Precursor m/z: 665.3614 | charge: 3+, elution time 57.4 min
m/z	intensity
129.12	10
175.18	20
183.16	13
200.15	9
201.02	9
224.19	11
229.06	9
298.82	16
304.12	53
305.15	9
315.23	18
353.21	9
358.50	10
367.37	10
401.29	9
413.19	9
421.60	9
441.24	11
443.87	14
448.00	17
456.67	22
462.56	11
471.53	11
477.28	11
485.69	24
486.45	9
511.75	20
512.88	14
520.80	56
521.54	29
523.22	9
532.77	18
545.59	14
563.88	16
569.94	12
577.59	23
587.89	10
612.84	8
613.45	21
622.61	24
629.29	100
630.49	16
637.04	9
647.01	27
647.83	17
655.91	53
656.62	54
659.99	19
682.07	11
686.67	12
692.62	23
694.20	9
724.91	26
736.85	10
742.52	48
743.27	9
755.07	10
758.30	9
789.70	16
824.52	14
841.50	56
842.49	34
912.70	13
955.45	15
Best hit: QNNKVDAAAQIVIPIDER - 99%
Formula: C85H144N26O29
Theoretical neutral mass: 1993.0593 Da
Precursor error: +1.6 ppm
Explained intensity: 34%
Bond coverage: 7 of 17
Source protein: Energy-dependent translational throttle protein EttA (ettA, A0A1S1P0Y7)
Location: 296-313
Precursor neutral mass: 1993.062 Da
Order taken from the database: Q1-A7, I11-V12, P14-D16
Fragment matches: y1 = 175.18, y2 = 304.12, y5 = 629.29, y6 = 742.52, y11 2+ = 612.84, b9 = 912.70, b10 2+ = 520.80, y3-H2O = 401.29, b8 2+ or y7 2+ = 421.60, y10 2+ or b11 2+ = 577.59, y7-NH3 or b8-NH3 = 824.52, y7 or b8 = 841.50, y5 isotope = 630.49

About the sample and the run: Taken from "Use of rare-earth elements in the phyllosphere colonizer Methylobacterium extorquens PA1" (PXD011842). Sample source (organism): Methylorubrum extorquens PA1. Experimental condition: strain: PA1; material: bacterial cells; setting: in planta (Arabidopsis thaliana phyllosphere). Proteolytic enzyme: trypsin. Setup: Orbitrap Fusion, HCD. Fragment m/z values are accurate only to about 0.5.